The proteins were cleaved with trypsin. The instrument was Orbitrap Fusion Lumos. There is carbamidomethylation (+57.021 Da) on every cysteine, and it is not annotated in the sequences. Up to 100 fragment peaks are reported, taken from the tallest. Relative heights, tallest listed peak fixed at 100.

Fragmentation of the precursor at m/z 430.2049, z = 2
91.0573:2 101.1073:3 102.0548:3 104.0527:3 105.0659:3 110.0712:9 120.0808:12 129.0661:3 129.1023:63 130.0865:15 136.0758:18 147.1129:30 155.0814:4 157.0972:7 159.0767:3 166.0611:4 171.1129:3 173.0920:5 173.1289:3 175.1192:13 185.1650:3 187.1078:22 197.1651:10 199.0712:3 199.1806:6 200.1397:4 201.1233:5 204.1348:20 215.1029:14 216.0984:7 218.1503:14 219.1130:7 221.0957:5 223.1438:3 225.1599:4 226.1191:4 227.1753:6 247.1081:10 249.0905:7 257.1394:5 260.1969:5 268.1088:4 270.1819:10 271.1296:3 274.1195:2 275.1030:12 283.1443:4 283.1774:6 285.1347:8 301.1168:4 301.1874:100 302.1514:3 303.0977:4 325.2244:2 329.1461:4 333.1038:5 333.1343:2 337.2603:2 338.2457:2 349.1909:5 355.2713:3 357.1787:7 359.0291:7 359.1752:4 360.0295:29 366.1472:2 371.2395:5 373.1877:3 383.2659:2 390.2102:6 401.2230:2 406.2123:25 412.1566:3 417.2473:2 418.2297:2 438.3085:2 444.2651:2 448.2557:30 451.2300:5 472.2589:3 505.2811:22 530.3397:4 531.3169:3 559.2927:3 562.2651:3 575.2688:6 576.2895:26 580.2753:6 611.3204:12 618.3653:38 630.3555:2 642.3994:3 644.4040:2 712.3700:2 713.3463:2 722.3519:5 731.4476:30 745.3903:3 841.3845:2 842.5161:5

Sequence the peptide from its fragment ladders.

The 2+ precursor ion, m/z 430.2049, has neutral mass 858.395 Da.

Start at 19.018 (water plus a proton) and follow the y series from the C-terminus:
y1 147.1129: +128.0951 = K
y2 204.1348: +57.0219 = G
y3 301.1874: +97.0526 = P
y4 448.2557: +147.0683 = F
y5 611.3204: +163.0647 = Y
y6 712.3700: +101.0496 = T
Spacing between the final y ion and MH+: 147.03 = M(+15.99)

b-ion ladder, read starting at the N-terminus, from a single proton (1.007):
b2 249.0905: +248.0832 = a mass that would fit M(+15.99) + T
b3 412.1566: +163.0661 = Y

Peptide match M[+15.9949]TYFPGK; calc. mass 858.395 Da.

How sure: almost certain
Matched peaks:
y1+ 147.1129
y2+ 204.1348
y3+ 301.1874
y4+ 448.2557
y5+ 611.3204
y6+ 712.3700
b2+ 249.0905
b3+ 412.1566
y1-H2O+ 129.1023
y1-NH3+ 130.0865
y2-NH3+ 187.1078
y3-H2O+ 283.1774
a2+ 221.0957
FPG internal 302.1514
imm K 101.1073
imm M 104.0527
imm F 120.0808
imm Y 136.0758
Probable second peptide in the scan: KLLVGMAK, 2+, precursor 430.28. Ions: y2+ 218.1503, y3+ 349.1909, b3+ 355.2713, y4+ 406.2123, y5+ 505.2811, y6+ 618.3653, b6+ 642.3994, y7+ 731.4476